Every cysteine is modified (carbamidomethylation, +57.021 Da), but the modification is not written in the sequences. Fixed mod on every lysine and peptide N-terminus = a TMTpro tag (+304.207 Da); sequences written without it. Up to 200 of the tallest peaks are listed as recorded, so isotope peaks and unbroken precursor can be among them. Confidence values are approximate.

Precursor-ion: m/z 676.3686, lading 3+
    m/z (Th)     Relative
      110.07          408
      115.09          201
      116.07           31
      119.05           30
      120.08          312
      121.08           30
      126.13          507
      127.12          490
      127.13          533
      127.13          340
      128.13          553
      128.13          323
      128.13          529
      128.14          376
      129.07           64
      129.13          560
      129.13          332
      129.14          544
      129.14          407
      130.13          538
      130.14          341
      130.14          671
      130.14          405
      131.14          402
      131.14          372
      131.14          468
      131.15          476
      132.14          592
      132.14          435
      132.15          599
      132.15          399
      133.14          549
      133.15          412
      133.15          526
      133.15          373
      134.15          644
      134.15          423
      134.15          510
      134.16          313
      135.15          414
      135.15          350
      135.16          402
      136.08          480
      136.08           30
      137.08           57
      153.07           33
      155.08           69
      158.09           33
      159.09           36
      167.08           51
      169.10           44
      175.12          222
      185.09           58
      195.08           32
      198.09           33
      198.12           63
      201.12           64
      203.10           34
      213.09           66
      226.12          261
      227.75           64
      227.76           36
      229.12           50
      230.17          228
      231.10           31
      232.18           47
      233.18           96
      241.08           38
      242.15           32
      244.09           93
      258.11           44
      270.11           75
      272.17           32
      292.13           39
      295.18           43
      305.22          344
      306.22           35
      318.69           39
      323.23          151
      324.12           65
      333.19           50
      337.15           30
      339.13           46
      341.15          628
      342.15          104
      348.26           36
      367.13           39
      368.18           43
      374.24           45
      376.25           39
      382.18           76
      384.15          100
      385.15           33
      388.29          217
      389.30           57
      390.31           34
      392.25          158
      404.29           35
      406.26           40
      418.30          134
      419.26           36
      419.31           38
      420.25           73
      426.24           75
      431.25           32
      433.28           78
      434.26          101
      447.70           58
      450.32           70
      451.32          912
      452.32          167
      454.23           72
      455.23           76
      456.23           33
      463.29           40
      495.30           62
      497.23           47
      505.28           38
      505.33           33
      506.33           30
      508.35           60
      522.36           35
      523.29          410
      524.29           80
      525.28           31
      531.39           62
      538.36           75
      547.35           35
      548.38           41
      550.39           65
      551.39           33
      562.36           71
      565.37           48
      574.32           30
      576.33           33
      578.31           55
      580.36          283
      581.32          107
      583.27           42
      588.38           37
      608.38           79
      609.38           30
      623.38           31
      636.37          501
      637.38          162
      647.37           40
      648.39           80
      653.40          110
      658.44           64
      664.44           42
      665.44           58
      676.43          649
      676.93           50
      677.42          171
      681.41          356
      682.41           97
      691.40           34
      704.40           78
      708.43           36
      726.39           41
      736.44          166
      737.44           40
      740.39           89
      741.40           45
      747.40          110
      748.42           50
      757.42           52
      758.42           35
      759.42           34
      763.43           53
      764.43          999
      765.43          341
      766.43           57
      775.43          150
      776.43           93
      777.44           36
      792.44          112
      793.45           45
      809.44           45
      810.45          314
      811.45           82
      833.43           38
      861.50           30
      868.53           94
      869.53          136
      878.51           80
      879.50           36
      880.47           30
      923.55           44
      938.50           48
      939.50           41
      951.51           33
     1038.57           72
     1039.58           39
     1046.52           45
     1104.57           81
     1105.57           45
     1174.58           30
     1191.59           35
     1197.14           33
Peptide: SMLQPQDIETEK, 99%
Modified residues: only the fixed ones
Mass error: -3.1 ppm
Matched intensity: 71%
Backbone bonds with an ion: 10 of 11
Protein: Myb/SANT-like DNA-binding domain-containing protein 4 (MSANTD4, Q8NCY6)
Observed mass: 2026.084 Da
Assigned peaks:
  126.13 reporter ion
  127.12 reporter ion
  127.13 reporter ion
  127.13 reporter ion
  128.13 reporter ion
  128.13 reporter ion
  128.13 reporter ion
  128.14 reporter ion
  129.13 reporter ion
  129.13 reporter ion
  129.14 reporter ion
  129.14 reporter ion
  130.13 reporter ion
  130.14 reporter ion
  130.14 reporter ion
  130.14 reporter ion
  131.14 reporter ion
  131.14 reporter ion
  131.14 reporter ion
  131.15 reporter ion
  132.14 reporter ion
  132.14 reporter ion
  132.15 reporter ion
  132.15 reporter ion
  133.14 reporter ion
  133.15 reporter ion
  133.15 reporter ion
  133.15 reporter ion
  134.15 reporter ion
  134.15 reporter ion
  134.15 reporter ion
  134.16 reporter ion
  135.15 reporter ion
  135.15 reporter ion
  135.16 reporter ion
  305.22 cleaved tag
  306.22 cleaved tag iso1
  341.15 int. PQD
  342.15 int. PQD iso1
  392.25 b1+
  451.32 y1+
  452.32 y1+ iso1
  454.23 int. PQDI
  495.30 a2+
  523.29 b2+
  524.29 b2+ iso1
  562.36 y2-H2O+
  580.36 y2+
  583.27 int. PQDIE
  608.38 a3+
  609.38 a3+ iso1
  636.37 b3+
  637.38 b3+ iso1
  681.41 y3+
  682.41 y3+ iso1
  736.44 a4+
  737.44 a4+ iso1
  747.40 b4-NH3+
  764.43 b4+
  765.43 b4+ iso1
  766.43 b4+ iso2
  792.44 y4-H2O+
  793.45 y4-H2O+ iso1
  810.45 y4+
  811.45 y4+ iso1
  923.55 y5+
  1038.57 y6+
  1039.58 y6+ iso1
  1104.57 b7+
  1105.57 b7+ iso1

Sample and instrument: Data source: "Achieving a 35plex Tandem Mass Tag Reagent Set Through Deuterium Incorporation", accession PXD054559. The biological source of the sample is Homo sapiens. Experimental condition: material: cells. Proteolysis: trypsin. Fragment ions were generated by HCD.